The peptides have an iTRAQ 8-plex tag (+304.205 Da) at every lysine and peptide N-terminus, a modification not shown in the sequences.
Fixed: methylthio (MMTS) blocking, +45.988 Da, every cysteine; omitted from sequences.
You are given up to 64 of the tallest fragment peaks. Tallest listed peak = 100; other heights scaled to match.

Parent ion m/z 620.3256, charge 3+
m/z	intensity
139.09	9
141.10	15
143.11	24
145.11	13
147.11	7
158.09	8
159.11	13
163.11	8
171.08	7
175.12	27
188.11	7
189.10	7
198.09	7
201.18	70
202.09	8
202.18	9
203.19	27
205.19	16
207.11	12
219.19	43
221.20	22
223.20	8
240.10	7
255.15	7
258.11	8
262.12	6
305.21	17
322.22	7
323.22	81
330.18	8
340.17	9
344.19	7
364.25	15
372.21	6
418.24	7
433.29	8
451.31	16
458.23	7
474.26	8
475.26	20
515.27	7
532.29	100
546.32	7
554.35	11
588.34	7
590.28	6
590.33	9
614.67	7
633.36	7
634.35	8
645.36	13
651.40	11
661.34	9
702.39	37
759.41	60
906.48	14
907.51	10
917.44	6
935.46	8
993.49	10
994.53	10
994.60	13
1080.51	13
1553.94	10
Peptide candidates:
1. QSSATSSFGGLGGGSVR (confidence 99%)
Elemental formula: C70[13C]7H127N24[15N]O28 | Monoisotopic mass: 1857.9488 Da | Precursor error: +3.3 ppm | Share of listed intensity explained: 33% | Taxon: Homo sapiens | Precursor neutral mass: 1857.955 Da
Fragment assignments: y1 = 175.12, y4 = 418.24, y5 = 475.26, y6 = 532.29, y7 = 645.36, y8 = 702.39, y9 = 759.41, y10 = 906.48, y11 = 993.49, y1-NH3 = 158.09, y3-NH3 = 344.19, y5-NH3 = 458.23, b4-NH3 = 661.34, b7-H2O = 935.46, int(FGG) = 262.12

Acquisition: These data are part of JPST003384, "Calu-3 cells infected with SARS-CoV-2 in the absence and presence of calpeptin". The origin of the sample is Homo sapiens. Digestion enzyme: trypsin. Spectrometer: TripleTOF 5600.